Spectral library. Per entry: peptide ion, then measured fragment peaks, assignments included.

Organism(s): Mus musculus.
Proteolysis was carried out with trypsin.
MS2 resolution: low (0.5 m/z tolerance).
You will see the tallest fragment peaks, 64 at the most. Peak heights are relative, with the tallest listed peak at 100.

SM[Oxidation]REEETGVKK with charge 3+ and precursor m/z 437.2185
129.17;100.0 y(1)-H2O
130.12;23.2
143.05;7.7
147.12;15.3 y(1)
154.06;10.4
155.12;8.5
175.14;19.4
213.19;9.3
216.13;12.6
228.35;7.3
241.09;7.5
258.18;8.4
260.81;8.3 b(4)^2
266.86;7.6 y(5)^2
275.21;11.8 y(2)
300.04;7.2
301.19;12.0
303.06;7.7
310.07;7.5
311.20;7.7
312.22;13.0
322.95;12.3
325.30;9.3 b(5)^2
341.07;8.2
349.19;11.7
359.21;7.3
361.51;7.4
366.29;8.8
371.23;8.6
372.35;7.4
374.35;7.8 y(3)
377.11;7.7
380.03;9.6
389.64;7.2 b(6)^2
390.88;12.5
392.05;12.2
397.41;19.9
398.48;9.6
399.45;9.6
401.98;14.1
404.14;11.2
405.38;20.6
406.31;10.2
409.35;8.9
418.95;36.8
419.88;19.3
425.23;18.3
428.13;8.7
431.26;19.0 y(4)
440.27;8.4 b(7)^2
445.98;15.9
454.72;11.1
456.00;8.3
489.38;14.9
511.98;8.6
530.58;8.5
532.42;12.4 y(5)
547.58;7.2
562.36;7.7
585.32;8.7
599.43;11.4
649.33;9.7 b(5)
659.46;7.3
746.47;12.3
Chance of being right: 99%

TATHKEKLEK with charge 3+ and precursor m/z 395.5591
110.11;52.4 H immonium
129.13;100.0 y(1)-H2O
130.09;38.7
145.10;66.6 a(2)
147.09;30.5 y(1)
155.02;15.8
167.01;12.3
173.10;21.9 b(2)
195.10;21.2
221.18;17.3
221.98;64.8
239.17;36.4
240.08;36.0
248.19;13.5
258.13;41.8
259.24;13.3
266.05;19.8
267.01;18.0
274.09;16.2 b(3)
276.12;14.5 y(2)
277.96;25.2
282.22;18.1
288.51;12.9
292.18;18.3
297.09;19.3
306.07;12.2
309.84;28.9
315.93;15.4
316.95;15.8
319.95;13.6
323.22;14.9
331.03;13.5
332.05;14.0
338.95;15.4
341.71;22.8
347.98;20.6
349.06;13.5
349.93;21.1
351.00;17.1
351.93;12.2
353.04;15.7
354.14;13.2
355.13;13.7
358.80;24.2
359.91;30.1
361.01;21.4
362.05;17.1
363.09;13.6
367.31;12.5
369.01;19.6
371.06;14.8
377.02;51.7
377.91;66.5
383.33;12.2
389.27;15.6 y(3)
415.77;14.3
447.72;15.6
456.47;55.8 y(7)^2
481.26;12.8
506.90;25.4 y(8)^2
646.37;27.0 y(5)
765.50;12.5
774.57;59.9 y(6)
775.38;13.8 y(6)+i
Chance of being right: 99%

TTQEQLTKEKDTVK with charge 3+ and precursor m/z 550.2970
147.13;67.6 y(1)
157.15;29.7
173.18;20.9
175.07;75.6 a(2)
203.11;37.6 b(2)
213.11;18.0
221.10;36.5
226.12;17.2
230.12;47.7
240.13;37.4
241.13;17.4
258.16;22.5
347.33;22.4 y(3)
356.18;21.4
359.26;16.3
369.16;33.5
370.27;21.1
371.20;17.6
373.25;19.2
379.32;26.4
386.13;23.9
436.55;18.6
462.29;19.0 y(4)
474.79;28.0 y(8)^2
477.21;26.5
484.27;26.2
485.21;16.7
486.32;36.5
487.28;25.2
504.40;25.8
513.99;18.2
516.75;19.3 y(13)^3
530.01;35.8
532.29;27.3
533.21;24.5
541.91;37.6
586.68;25.0
590.40;18.7 y(5)
595.57;24.3 y(10)^2
617.39;29.0
629.34;22.9
642.06;19.6
651.20;38.5
660.13;48.6 y(11)^2
660.99;40.3
671.58;18.8
700.49;19.9
701.46;19.5
706.79;33.0
715.24;100.0
716.06;80.1
719.44;24.5 y(6)
723.96;49.5 y(12)^2
724.72;30.6
729.59;16.3
757.46;52.1
758.46;48.6
774.69;44.1 y(13)^2
847.53;22.8 y(7)
870.76;19.6
935.35;21.9
948.56;34.6 y(8)
949.54;24.3 y(8)+i
1061.71;20.8 y(9)
Chance of being right: 99%